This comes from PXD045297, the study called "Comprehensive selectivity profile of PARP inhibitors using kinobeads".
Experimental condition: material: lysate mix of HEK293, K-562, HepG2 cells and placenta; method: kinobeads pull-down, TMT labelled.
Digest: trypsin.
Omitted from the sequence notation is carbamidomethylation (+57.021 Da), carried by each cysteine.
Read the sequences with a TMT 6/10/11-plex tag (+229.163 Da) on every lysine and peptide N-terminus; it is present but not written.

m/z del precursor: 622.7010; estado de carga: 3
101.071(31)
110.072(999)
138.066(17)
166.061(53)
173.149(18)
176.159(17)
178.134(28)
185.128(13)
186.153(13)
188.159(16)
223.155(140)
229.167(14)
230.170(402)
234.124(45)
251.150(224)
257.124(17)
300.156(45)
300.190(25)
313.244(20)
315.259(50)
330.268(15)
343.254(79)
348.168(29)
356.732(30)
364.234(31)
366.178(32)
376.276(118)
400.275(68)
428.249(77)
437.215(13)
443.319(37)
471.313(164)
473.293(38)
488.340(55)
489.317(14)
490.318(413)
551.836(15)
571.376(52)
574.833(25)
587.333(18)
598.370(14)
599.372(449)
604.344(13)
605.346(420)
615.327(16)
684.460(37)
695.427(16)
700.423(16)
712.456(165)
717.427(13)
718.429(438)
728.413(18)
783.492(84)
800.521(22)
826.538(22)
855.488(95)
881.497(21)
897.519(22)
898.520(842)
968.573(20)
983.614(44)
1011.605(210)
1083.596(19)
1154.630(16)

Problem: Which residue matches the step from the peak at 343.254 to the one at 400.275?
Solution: The spacing of 57.021 matches glycine (G), whose residue mass is 57.021.

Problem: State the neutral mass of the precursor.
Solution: 1865.081 Da, calculated as (m/z − 1.00728) × 3.

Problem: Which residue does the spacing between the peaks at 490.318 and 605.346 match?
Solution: That is a gap of 115.028, so it matches aspartate (D) (residue mass 115.027).

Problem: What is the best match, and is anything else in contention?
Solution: LGAQLADLHLDNK
Conf.: high

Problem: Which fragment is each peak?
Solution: {"101.071": "immonium Q", "110.072": "immonium H", "185.128": "internal LA", "223.155": "internal LH-CO", "230.170": "tag ion", "251.150": "internal LH", "257.124": "internal GAQ", "300.156": "internal LAD", "315.259": "a1+", "343.254": "b1+", "364.234": "internal LHL", "366.178": "internal DLH", "376.276": "y1+", "400.275": "b2+", "428.249": "y5++", "437.215": "internal ADLH", "443.319": "a3+", "471.313": "b3+", "473.293": "y2-NH3+", "490.318": "y2+", "571.376": "a4+", "574.833": "b9++", "587.333": "y3-H2O+", "599.372": "b4+", "605.346": "y3+", "684.460": "a5+", "695.427": "b5-NH3+", "700.423": "y4-H2O+", "712.456": "b5+", "718.429": "y4+", "783.492": "b6+", "855.488": "y5+", "881.497": "b7-NH3+", "898.520": "b7+", "968.573": "y6+", "983.614": "a8+", "1011.605": "b8+", "1083.596": "y7+", "1154.630": "y8+"}

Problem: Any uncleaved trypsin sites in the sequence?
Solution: No, none.

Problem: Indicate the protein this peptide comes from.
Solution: Ketosamine-3-kinase (FN3KRP, Q9HA64), residues 103 to 115.

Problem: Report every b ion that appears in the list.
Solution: b1, b2, b3, b4, b5, b6, b7, b8 and b9.